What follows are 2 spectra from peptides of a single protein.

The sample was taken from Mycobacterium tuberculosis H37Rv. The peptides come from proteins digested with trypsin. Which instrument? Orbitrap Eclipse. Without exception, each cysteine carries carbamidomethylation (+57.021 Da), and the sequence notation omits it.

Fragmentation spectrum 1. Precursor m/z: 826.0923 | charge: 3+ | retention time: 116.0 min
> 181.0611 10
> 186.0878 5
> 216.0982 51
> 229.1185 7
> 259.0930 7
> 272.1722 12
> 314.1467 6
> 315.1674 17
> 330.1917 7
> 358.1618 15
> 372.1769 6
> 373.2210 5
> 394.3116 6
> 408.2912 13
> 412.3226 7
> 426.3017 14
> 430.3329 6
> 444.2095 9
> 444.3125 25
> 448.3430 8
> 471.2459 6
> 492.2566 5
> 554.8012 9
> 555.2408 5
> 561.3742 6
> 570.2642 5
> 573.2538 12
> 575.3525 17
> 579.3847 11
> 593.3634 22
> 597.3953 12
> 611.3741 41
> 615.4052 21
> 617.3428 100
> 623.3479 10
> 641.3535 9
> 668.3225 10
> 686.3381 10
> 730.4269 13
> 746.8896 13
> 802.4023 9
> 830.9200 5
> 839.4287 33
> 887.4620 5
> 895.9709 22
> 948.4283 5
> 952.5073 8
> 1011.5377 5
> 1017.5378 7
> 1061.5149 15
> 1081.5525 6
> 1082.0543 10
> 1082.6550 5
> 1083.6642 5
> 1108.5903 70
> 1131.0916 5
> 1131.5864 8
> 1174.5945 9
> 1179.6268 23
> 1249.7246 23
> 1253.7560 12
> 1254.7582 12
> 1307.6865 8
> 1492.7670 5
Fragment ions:
y2	272.1722
y3	373.2210
y5	617.3428
y6	730.4269
y9	1011.5377
y10	1108.5903
y10(2+)	554.8012
y11	1179.6268
y12	1307.6865
y14	1492.7670
y14(2+)	746.8896
y16(2+)	839.4287
y17(2+)	895.9709
y18(2+)	952.5073
y20(2+)	1081.5525
y21(2+)	1131.0916
b2	216.0982
b3	315.1674
b4	444.2095
b5	573.2538
b6	686.3381
y15-NH3(2+)	802.4023
y16-NH3(2+)	830.9200
y17-NH3(2+)	887.4620
b5-H2O	555.2408
b6-H2O	668.3225
internal-GQ	186.0878
internal-VE	229.1185
internal-EE	259.0930
internal-QGQ	314.1467
internal-VEE	358.1618
internal-EEI	372.1769
internal-VEEI	471.2459
internal-PSGHI	492.2566
y20(2+) 13C	1082.0543
y21(2+) 13C	1131.5864
Putative peptide: SQVEEIIGQGQQAPSGHIPFTPR
How sure: 99%

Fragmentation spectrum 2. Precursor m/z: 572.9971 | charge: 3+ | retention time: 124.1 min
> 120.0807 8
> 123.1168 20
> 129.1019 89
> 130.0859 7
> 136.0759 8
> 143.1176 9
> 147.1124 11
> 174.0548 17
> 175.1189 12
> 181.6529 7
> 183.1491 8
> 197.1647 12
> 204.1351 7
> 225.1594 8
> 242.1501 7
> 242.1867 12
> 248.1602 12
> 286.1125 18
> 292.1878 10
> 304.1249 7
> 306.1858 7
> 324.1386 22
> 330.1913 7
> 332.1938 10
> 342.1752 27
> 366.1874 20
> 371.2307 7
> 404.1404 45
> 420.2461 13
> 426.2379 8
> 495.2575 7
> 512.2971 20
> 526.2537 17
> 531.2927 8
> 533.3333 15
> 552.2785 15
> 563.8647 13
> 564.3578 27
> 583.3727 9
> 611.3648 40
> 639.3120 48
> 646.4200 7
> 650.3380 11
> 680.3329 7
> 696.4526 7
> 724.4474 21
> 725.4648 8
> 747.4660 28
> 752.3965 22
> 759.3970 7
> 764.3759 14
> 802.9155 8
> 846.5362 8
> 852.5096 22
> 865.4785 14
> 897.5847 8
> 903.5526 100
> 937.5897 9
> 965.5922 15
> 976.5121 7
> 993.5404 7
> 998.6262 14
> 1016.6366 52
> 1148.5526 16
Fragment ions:
y1	147.1124
y2	204.1351
y3	332.1938
y4	495.2575
y5	552.2785
y6	639.3120
y7	752.3965
y8	865.4785
y9	993.5404
b4	512.2971
b5	611.3648
b5(2+)	306.1858
b6	724.4474
b7	852.5096
b8	965.5922
y1-H2O	129.1019
y1-NH3	130.0859
y9-NH3	976.5121
b2-NH3(2+)	120.0807
a5	583.3727
a6	696.4526
internal-LLSG	371.2307
immonium Y	136.0759
Putative peptide: VRQQVIQLLSGYQGK
How sure: 99%
Probable co-eluting peptide: KLGVTILTATK (2+, m/z 572.87): b2 242.1867, y2 248.1602, y4 420.2461, y5 533.3333, y6 646.4200, y7 747.4660, y8 846.5362, b9 897.5847, y9 903.5526, b10 998.6262, y10 1016.6366

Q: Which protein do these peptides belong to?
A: ATP-dependent Clp protease ATP-binding subunit ClpC1 (clpC1, P9WPC9).

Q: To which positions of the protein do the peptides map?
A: SQVEEIIGQGQQAPSGHIPFTPR (61-83), VRQQVIQLLSGYQGK (134-148).

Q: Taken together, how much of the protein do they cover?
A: 4% coverage, from 38 of 848 residues.